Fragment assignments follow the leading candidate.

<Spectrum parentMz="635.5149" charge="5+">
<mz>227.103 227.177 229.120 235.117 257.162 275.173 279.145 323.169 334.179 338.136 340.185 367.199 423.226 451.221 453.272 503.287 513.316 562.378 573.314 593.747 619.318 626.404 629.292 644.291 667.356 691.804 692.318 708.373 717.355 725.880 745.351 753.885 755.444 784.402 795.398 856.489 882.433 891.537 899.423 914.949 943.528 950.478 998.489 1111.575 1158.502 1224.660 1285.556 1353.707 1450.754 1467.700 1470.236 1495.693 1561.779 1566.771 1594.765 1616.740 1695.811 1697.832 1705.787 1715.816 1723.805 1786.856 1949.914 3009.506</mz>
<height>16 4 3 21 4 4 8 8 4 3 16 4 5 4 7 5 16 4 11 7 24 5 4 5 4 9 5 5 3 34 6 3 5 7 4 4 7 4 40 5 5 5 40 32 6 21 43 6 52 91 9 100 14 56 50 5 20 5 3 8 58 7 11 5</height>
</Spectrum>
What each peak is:
275.173,y2 +QK
503.287,y4 +DI
784.402,y7 +GSH
899.423,y8 +D
998.489,y9 +V
1111.575,y10 +L
1224.660,y11 +I
1353.707,y12 +E
1450.754,y13 +P
725.880,y13++
1470.236,y26++
334.179,b3 +YAV
1285.556,b11
1495.693,b13 +PI
1594.765,b14 +V
1723.805,b15 +E
1949.914,b17 +PE
257.162,y2-H2O
1561.779,y14-H2O
1705.787,b15-H2O
1467.700,a13
1566.771,a14
1695.811,a15
227.103,internal EP
227.177,internal IL
229.120,internal VE
340.185,internal PEI
453.272,internal PEIL
Matches:
1) YAVIC(cam)QENGLVPIVEPEILVDGSHDIQK with a calcium ion in place of two protons (+37.947 Da) (unlocalised) - 0.90

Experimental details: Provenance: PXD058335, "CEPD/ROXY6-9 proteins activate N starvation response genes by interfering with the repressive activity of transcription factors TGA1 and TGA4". The biological source of the sample is Arabidopsis thaliana. Roots labeled with 150 µM biotin for 1 h; streptavidin bead enrichment of biotinylated proteins, SDS-PAGE in-gel trypsin digest, C18 StageTip cleanup; nanoLC-MS/MS on Q Exactive HF, DDA top10 HCD. Enzymatic digestion was performed using trypsin. Instrument | Q Exactive HF. Note that fragments of known charge are reported as if singly charged.